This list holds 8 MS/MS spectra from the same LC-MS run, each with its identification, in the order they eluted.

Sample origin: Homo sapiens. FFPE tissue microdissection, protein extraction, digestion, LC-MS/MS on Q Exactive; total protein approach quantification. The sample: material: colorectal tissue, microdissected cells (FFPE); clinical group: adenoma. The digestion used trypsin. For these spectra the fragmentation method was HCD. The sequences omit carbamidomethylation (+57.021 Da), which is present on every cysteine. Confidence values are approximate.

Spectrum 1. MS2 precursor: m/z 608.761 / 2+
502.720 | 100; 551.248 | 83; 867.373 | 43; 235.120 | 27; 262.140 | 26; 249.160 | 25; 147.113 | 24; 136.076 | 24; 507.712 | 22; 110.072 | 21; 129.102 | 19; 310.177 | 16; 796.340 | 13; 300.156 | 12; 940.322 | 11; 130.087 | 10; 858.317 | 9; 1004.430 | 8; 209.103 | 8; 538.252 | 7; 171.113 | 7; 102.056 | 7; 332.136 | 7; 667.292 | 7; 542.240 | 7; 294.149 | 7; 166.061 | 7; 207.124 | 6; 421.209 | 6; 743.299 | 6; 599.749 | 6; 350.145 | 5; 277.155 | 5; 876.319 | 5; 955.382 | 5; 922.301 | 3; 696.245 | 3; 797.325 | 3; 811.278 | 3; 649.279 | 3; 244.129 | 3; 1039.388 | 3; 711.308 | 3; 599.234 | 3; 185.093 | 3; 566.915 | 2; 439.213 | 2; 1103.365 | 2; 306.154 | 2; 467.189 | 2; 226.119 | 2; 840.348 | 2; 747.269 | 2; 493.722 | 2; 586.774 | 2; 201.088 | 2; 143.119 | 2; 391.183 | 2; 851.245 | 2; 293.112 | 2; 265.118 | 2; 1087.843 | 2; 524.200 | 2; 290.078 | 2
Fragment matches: 102.056 [immonium E], 110.072 [immonium H], 129.102 [y1-H2O], 130.087 [y1-NH3], 147.113 [y1], 185.093 [a2], 201.088 [int. AE], 207.124 [int. PH-CO], 209.103 [int. HA], 235.120 [int. PH], 244.129 [y2-H2O], 262.140 [y2], 306.154 [int. PHA], 332.136 [b3-H2O], 350.145 [b3], 391.183 [y3], 467.189 [int. HAEE], 502.720 [y8^2+], 538.252 [y4], 542.240 [y9-H2O^2+], 551.248 [y9^2+], 649.279 [y5-H2O], 667.292 [y5], 711.308 [int. PHAEEF], 796.340 [y6], 867.373 [y7], 955.382 [b8], 1004.430 [y8]
Best match: DPHAEEFEDK
Assignment confidence: 0.99
Molecular formula: C52H73N13O21 | Order taken from the database: none

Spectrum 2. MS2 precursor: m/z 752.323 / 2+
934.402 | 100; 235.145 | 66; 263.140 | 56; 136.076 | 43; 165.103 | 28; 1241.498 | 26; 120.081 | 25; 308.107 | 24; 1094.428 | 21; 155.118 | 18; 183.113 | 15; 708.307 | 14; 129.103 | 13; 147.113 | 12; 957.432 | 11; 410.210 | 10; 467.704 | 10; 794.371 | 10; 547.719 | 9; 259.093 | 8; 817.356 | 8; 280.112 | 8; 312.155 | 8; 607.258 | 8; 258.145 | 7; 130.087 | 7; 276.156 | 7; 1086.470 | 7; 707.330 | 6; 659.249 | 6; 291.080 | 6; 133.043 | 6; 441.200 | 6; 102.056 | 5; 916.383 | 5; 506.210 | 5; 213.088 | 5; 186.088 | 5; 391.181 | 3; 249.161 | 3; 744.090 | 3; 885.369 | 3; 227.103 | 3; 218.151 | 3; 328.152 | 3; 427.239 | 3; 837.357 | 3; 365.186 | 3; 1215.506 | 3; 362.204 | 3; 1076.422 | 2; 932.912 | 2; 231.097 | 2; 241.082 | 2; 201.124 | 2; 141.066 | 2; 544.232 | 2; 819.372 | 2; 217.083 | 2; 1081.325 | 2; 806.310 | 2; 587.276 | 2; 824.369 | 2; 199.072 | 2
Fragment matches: 102.056 [immonium E], 120.081 [immonium F], 129.103 [y1-H2O], 130.087 [y1-NH3], 133.043 [immonium C(cam)], 136.076 [immonium Y], 147.113 [y1], 199.072 [int. TD-H2O], 213.088 [int. ET-H2O], 217.083 [int. TD], 227.103 [int. PE], 231.097 [int. ET], 235.145 [a2], 258.145 [y2-H2O], 263.140 [b2], 276.156 [y2], 280.112 [int. FC-CO], 308.107 [int. FC], 328.152 [int. PET], 391.181 [y3], 410.210 [b3], 467.704 [y8^2+], 506.210 [y4], 547.719 [y9^2+], 607.258 [y5], 659.249 [int. PETTDD], 708.307 [y6], 916.383 [y8-H2O], 934.402 [y8], 1076.422 [y9-H2O], 1094.428 [y9], 1241.498 [y10]
Best match: YVFCPETTDDEK
Assignment confidence: 0.99
Molecular formula: C65H94N14O25S | Order taken from the database: Y1-V2, P5-E6

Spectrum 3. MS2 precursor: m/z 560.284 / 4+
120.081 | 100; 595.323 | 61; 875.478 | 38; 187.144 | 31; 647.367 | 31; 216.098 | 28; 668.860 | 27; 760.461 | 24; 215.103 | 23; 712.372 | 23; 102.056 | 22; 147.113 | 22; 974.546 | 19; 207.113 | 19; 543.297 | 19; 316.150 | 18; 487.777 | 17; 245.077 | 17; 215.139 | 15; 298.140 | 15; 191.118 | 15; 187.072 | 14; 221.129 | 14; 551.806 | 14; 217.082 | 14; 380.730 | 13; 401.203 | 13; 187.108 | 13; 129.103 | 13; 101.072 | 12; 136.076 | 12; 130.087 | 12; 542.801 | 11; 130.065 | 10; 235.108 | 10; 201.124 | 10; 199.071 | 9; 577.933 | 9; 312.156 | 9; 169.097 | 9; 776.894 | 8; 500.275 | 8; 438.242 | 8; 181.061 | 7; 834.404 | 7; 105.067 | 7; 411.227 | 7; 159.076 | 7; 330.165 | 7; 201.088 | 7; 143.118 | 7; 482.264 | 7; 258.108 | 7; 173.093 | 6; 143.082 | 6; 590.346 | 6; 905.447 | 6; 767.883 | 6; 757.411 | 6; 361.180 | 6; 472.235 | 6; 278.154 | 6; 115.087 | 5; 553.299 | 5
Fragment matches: 101.072 [immonium Q], 102.056 [immonium E], 115.087 [int. AA-CO], 120.081 [immonium F], 129.103 [y1-H2O], 130.087 [y1-NH3], 143.082 [int. AA], 147.113 [y1], 159.076 [int. AD-CO], 187.072 [int. AD], 187.108 [a2], 187.144 [int. TI-CO], 199.071 [int. DT-H2O], 207.113 [int. SF-CO], 215.103 [b2], 215.139 [int. TI], 216.098 [int. SQ], 217.082 [int. DT], 235.108 [int. SF], 245.077 [int. DE], 258.108 [int. AAD], 278.154 [y2], 298.140 [b3-H2O], 312.156 [int. DTI-H2O], 316.150 [b3], 330.165 [int. DTI], 380.730 [y7^2+], 401.203 [int. DTIA], 411.227 [b4-H2O], 438.242 [y8^2+], 482.264 [b5-H2O], 487.777 [y9^2+], 500.275 [b5], 542.801 [y10-H2O^2+], 543.297 [y10-NH3^2+], 551.806 [y10^2+], 553.299 [b6-H2O], 590.346 [y5], 595.323 [y11^2+], 647.367 [y6], 668.860 [y12^2+], 712.372 [y13^2+], 767.883 [y14-H2O^2+], 776.894 [y14^2+], 834.404 [y15^2+], 875.478 [y8], 905.447 [y17^2+], 974.546 [y9]
Best match: VDTIAADESFSQVDLGGRVMK
Assignment confidence: 0.99
Molecular formula: C95H156N26O34S | Order taken from the database: V1-D2, G17-V19

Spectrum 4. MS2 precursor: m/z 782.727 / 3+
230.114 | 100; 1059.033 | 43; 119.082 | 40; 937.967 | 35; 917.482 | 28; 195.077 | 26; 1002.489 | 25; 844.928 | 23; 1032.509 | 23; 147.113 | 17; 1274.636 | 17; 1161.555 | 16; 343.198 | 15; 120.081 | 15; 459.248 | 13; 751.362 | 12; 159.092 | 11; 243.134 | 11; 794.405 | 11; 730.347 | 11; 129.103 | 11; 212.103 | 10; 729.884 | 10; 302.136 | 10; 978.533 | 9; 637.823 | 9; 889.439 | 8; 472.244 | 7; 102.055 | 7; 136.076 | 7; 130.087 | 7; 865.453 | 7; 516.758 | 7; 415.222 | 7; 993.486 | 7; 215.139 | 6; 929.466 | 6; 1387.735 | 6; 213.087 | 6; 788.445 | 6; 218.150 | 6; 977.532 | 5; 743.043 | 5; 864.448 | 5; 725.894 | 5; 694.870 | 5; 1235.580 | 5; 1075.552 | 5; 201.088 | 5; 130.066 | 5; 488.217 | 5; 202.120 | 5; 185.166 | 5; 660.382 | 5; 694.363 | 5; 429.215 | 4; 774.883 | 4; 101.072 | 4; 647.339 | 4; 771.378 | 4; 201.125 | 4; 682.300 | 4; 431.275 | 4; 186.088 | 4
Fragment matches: 101.072 [immonium Q], 102.055 [immonium E], 129.103 [y1-H2O], 130.087 [y1-NH3], 147.113 [y1], 159.092 [immonium W], 201.088 [int. EA], 202.120 [a2], 212.103 [b2-H2O], 213.087 [b2-NH3], 215.139 [int. LE-CO], 230.114 [b2], 243.134 [int. LE], 302.136 [int. TEA], 343.198 [b3], 415.222 [int. TEAI], 429.215 [int. LEW], 431.275 [y3], 459.248 [y7^2+], 472.244 [b4], 488.217 [int. WTEA], 516.758 [y8^2+], 637.823 [y10^2+], 660.382 [y5], 694.363 [y11^2+], 694.870 [y11^2+ iso1], 729.884 [y12^2+], 788.445 [y6], 794.405 [y13^2+], 844.928 [y14^2+], 917.482 [y7], 937.967 [y15^2+], 993.486 [y16-H2O^2+], 1002.489 [y16^2+], 1032.509 [y8], 1059.033 [y17^2+], 1161.555 [y9], 1274.636 [y10]
Best match: TQLEWTEAILEDEQTQRQK
Assignment confidence: 0.99
Molecular formula: C100H160N28O37 | Order taken from the database: T1-Q2, T15-Q16, R17-Q18

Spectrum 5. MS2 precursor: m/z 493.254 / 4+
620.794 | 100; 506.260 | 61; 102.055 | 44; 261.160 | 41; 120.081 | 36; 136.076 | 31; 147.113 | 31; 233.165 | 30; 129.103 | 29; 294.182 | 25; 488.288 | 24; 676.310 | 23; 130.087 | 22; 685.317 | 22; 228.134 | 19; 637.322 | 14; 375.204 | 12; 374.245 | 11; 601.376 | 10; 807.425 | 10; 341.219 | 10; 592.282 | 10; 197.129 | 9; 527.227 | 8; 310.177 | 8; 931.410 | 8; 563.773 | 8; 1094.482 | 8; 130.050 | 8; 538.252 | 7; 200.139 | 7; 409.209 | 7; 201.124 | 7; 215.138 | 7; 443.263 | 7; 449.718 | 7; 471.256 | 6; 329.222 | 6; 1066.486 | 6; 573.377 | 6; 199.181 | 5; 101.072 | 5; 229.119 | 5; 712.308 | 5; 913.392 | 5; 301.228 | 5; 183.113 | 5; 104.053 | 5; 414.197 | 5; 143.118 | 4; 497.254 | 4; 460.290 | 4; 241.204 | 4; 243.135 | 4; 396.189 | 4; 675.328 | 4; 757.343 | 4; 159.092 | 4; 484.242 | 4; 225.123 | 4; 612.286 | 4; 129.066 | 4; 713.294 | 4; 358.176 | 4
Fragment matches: 102.055 [immonium E], 120.081 [immonium F], 129.103 [y1-H2O], 130.087 [y1-NH3], 136.076 [immonium Y], 147.113 [y1], 200.139 [int. IN-CO], 201.124 [int. DI-CO], 215.138 [int. LE-CO], 225.123 [int. LE-H2O], 228.134 [int. IN], 229.119 [int. DI], 233.165 [a2], 243.135 [int. LE], 261.160 [b2], 310.177 [y2], 341.219 [int. LIN], 374.245 [b3], 414.197 [y11^3+], 449.718 [y7^2+], 460.290 [a4], 471.256 [b4-NH3], 484.242 [y4], 488.288 [b4], 497.254 [y8-H2O^2+], 506.260 [y8^2+], 563.773 [y9^2+], 573.377 [a5], 592.282 [y10^2+], 601.376 [b5], 612.286 [y11-NH3^2+], 620.794 [y11^2+], 676.310 [y12-H2O^2+], 685.317 [y12^2+]
Best match: FLINLEGGDIREESSYK
Assignment confidence: 0.99
Molecular formula: C87H136N22O30 | Order taken from the database: F1-L2, R11-E13

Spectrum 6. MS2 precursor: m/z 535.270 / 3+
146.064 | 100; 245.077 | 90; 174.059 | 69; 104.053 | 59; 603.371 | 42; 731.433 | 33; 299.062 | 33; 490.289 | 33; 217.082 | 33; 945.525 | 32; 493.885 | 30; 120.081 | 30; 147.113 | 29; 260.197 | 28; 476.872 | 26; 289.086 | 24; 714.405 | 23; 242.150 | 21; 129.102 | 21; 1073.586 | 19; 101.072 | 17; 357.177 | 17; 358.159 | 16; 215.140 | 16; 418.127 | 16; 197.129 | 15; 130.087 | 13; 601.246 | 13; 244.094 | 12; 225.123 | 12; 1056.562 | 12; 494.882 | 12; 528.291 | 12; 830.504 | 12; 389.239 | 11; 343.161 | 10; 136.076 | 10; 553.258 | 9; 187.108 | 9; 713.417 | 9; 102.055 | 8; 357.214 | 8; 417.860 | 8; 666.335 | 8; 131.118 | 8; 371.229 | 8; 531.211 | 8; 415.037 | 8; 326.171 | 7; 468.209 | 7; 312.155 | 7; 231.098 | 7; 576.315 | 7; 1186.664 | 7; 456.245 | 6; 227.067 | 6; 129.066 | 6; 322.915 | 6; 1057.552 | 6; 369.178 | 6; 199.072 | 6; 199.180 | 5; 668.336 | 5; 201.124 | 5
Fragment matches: 101.072 [immonium Q], 102.055 [immonium E], 104.053 [immonium M], 129.102 [y1-H2O], 130.087 [y1-NH3], 146.064 [a1], 147.113 [y1], 174.059 [b1], 197.129 [int. LT-H2O], 215.140 [int. LT], 217.082 [int. DE-CO], 227.067 [int. DE-H2O], 231.098 [int. TE], 242.150 [int. LQ], 244.094 [int. QD], 245.077 [int. DE], 260.197 [y2], 289.086 [b2], 343.161 [int. QDV], 357.177 [int. LQD], 357.214 [y6-H2O^2+], 358.159 [int. DEL], 371.229 [y3-H2O], 389.239 [y3], 418.127 [b3], 456.245 [int. LQDV], 490.289 [y4], 528.291 [y9-H2O^2+], 531.211 [b4], 603.371 [y5], 713.417 [y6-H2O], 714.405 [y6-NH3], 731.433 [y6], 830.504 [y7], 945.525 [y8], 1056.562 [y9-NH3], 1073.586 [y9], 1186.664 [y10]
Best match: (+42.01)-MDELQDVQLTEIK
Assignment confidence: 0.99
Molecular formula: C68H114N16O26S | Order taken from the database: none

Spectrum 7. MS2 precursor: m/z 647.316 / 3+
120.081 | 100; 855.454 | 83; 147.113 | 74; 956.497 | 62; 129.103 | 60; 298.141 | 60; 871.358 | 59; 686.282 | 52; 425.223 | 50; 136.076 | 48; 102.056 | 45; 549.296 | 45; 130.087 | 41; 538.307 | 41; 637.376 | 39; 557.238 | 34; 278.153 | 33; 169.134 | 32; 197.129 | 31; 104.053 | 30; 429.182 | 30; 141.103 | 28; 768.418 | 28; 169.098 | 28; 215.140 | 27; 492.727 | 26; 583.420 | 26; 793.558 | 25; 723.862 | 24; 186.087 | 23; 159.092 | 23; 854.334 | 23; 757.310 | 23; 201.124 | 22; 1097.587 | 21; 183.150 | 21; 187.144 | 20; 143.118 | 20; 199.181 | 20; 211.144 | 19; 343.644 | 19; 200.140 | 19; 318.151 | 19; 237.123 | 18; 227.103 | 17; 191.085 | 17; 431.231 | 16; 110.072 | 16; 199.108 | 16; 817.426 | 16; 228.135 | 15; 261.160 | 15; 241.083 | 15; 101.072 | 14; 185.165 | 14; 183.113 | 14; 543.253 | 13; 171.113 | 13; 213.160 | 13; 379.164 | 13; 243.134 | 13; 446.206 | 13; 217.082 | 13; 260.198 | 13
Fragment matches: 101.072 [immonium Q], 102.056 [immonium E], 104.053 [immonium M], 120.081 [immonium F], 129.103 [y1-H2O], 130.087 [y1-NH3], 141.103 [a2], 147.113 [y1], 169.098 [b2], 185.165 [int. VL-CO], 186.087 [int. AN], 187.144 [int. LT-CO], 197.129 [int. LT-H2O], 200.140 [int. NL-CO], 213.160 [int. VL], 215.140 [int. LT], 228.135 [int. NL], 261.160 [int. LF], 278.153 [y2], 298.141 [b3], 318.151 [int. SMV], 425.223 [y3], 429.182 [b4], 431.231 [int. SMVL], 538.307 [y4], 557.238 [b5], 637.376 [y5], 686.282 [b6], 768.418 [y6], 854.334 [b8-NH3], 855.454 [y7], 871.358 [b8], 956.497 [y8]
Best match: PAEMQEANLTSMVLFMK
Assignment confidence: 0.99
Molecular formula: C84H138N20O26S3 | Order taken from the database: P1-A2, A7-N8

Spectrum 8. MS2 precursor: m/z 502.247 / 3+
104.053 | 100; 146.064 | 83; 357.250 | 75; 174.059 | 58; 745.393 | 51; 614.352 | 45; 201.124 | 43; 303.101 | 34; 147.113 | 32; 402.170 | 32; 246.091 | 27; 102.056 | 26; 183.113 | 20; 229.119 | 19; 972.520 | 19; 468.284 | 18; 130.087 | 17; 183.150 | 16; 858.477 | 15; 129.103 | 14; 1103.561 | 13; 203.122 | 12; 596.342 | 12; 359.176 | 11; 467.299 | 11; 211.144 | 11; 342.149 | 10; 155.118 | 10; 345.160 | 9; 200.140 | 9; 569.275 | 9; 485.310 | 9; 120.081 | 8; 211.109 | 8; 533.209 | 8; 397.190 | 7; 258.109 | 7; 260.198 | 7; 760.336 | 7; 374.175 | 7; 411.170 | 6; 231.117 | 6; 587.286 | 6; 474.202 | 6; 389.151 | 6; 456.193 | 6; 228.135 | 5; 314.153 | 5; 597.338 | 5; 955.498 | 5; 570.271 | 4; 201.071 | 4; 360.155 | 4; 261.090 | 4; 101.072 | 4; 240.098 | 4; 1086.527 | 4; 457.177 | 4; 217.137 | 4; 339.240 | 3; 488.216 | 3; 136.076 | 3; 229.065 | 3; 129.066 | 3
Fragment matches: 101.072 [immonium Q], 102.056 [immonium E], 104.053 [immonium M], 129.103 [y1-H2O], 130.087 [y1-NH3], 146.064 [a1], 147.113 [y1], 174.059 [b1], 183.150 [int. PI-CO], 200.140 [int. NL-CO], 201.124 [int. EV-CO], 203.122 [int. VM-CO], 211.109 [int. EV-H2O], 211.144 [int. PI], 228.135 [int. NL], 229.119 [int. EV], 231.117 [int. VM], 240.098 [int. EQ-H2O], 246.091 [int. MN], 258.109 [int. EQ], 260.198 [y2], 261.090 [int. ME], 303.101 [b2], 339.240 [y3-H2O], 345.160 [int. VMN], 357.250 [y3], 359.176 [int. MNL], 374.175 [a3], 389.151 [int. MEQ], 402.170 [b3], 467.299 [y4-H2O], 468.284 [y4-NH3], 474.202 [int. EVMN], 485.310 [y4], 488.216 [int. NLME], 533.209 [b4], 596.342 [y5-H2O], 614.352 [y5], 745.393 [y6], 760.336 [b6], 858.477 [y7], 955.498 [y8-NH3], 972.520 [y8], 1086.527 [y9-NH3], 1103.561 [y9]
Best match: (+42.01)-MEVMNLMEQPIK
Assignment confidence: 0.99
Molecular formula: C64H109N15O20S3 | Order taken from the database: none